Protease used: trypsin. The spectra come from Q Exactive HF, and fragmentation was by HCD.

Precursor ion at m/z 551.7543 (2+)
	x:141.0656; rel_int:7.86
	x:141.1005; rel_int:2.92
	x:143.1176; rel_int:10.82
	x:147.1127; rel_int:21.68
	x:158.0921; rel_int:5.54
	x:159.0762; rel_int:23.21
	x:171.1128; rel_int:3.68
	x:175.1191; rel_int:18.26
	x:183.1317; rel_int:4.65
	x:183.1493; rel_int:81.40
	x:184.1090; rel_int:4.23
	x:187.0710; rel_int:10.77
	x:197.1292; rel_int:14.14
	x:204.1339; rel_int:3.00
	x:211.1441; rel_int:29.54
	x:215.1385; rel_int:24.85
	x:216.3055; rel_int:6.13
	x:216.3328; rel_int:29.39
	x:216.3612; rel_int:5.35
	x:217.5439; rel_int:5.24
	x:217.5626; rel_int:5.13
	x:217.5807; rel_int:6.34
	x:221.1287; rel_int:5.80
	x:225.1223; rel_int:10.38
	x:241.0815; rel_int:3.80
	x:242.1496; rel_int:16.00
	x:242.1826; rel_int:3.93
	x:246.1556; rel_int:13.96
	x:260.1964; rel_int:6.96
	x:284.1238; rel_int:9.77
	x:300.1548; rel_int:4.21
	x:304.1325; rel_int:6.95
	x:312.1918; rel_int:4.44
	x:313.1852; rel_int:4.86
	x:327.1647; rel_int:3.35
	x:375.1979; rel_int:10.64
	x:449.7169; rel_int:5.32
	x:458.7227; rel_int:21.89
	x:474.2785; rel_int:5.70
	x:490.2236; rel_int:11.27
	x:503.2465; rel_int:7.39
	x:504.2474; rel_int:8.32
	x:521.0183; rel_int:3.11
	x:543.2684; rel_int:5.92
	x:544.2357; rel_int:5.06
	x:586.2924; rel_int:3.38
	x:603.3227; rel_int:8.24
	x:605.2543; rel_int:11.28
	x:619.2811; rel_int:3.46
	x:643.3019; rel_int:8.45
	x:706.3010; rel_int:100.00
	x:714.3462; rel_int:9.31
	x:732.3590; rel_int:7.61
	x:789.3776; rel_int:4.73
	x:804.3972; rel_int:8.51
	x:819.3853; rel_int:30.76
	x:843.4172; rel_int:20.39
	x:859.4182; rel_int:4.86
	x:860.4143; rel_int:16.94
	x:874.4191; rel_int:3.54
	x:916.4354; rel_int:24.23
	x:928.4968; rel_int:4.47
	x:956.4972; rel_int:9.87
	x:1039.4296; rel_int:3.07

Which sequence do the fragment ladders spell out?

Charge 2+ and m/z 551.7543 put the neutral mass of the precursor at 1101.494 Da.

y series, read from the C-terminus, beginning at water plus a proton (19.018):
y1 175.1191: +156.1013 = R
y2 246.1556: +71.0365 = A
y3 375.1979: +129.0423 = E
y4 490.2236: +115.0257 = D
y5 605.2543: +115.0307 = D
y6 706.3010: +101.0467 = T
y7 819.3853: +113.0843 = L/I
y8 916.4354: +97.0501 = P
Subtract the last y ion from the whole peptide (MH+): 186.07 = tentatively W, or A + D, or E + G, order unknown

b series, reading in from the N-terminus, initial value a proton (1.007):
b 187.0710: +186.0637 = tentatively W, or A + D, or E + G, order unknown
b 284.1238: +97.0528 = P

Reading, N- to C-terminus: (186.0637 Da)PLTDDEAR (unresolved stretches are given as masses). Mass does not tell L from I, so L stands for either.

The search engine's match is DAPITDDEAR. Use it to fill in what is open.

186.0637 Da is DA, whose residues add up to 186.064.
Peptide mass: 1101.494 Da (calculated).

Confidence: very high
Interpreted peaks:
y1-NH3 158.0921
a2 159.0762
y1 175.1191
b2 187.0710
y2 246.1556
b3 284.1238
internal PIT 312.1918
y3 375.1979
y8-H2O^2 449.7169
y8^2 458.7227
y4 490.2236
y5 605.2543
y6 706.3010
y7 819.3853
y8 916.4354